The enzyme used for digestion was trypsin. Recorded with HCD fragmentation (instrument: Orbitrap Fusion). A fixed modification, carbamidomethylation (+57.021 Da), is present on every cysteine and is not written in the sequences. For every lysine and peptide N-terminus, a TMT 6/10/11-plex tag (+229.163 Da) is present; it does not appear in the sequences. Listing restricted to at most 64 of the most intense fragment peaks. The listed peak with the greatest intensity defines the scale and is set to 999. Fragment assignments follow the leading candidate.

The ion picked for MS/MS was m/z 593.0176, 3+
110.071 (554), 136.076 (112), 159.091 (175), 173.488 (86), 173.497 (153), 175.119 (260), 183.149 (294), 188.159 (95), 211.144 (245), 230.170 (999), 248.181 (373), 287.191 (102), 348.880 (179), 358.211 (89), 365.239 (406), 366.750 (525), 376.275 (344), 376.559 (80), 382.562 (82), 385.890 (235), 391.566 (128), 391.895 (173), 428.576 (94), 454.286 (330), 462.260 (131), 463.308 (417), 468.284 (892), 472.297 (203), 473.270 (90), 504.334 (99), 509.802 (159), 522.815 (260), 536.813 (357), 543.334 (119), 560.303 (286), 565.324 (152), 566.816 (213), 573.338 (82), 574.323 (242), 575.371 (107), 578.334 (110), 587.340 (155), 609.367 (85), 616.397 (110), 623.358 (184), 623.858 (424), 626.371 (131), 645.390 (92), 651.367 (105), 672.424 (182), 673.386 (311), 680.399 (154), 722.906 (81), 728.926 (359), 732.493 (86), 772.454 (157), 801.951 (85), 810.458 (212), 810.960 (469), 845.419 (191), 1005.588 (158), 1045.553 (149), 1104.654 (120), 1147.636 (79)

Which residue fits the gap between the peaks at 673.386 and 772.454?
Delta = 99.068; match: valine (V) (residue mass 99.068).

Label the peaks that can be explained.
y1 +R at 175.119; y4 +VTK at 732.493; y4^2+ at 366.750; y7 +ASD at 1005.588; y8 +V at 1104.654; b1 +G at 287.191; b2 +W at 473.270; b3 +S at 560.303; b4 +I at 673.386; b5 +V at 772.454; b8 +ASD at 1045.553; y3-NH3 at 616.397; a4 at 645.390; precursor-NH3^3+ at 587.340; imm W at 159.091; intact tag at 230.170

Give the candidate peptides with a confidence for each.
GWSIVASDVTKR [near certain, 99%]

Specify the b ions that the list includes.
b1, b2, b3, b4, b5 and b8.

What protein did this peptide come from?
Titin (A0A480SN35), residues 12822 to 12833 (not unique: other genes encoding it, 19).

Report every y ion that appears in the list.
y1, y4, y7 and y8.

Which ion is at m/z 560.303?
The ion b3 gives the peak at m/z 560.303; it corresponds to the first 3 residues (GWS), charge 1+.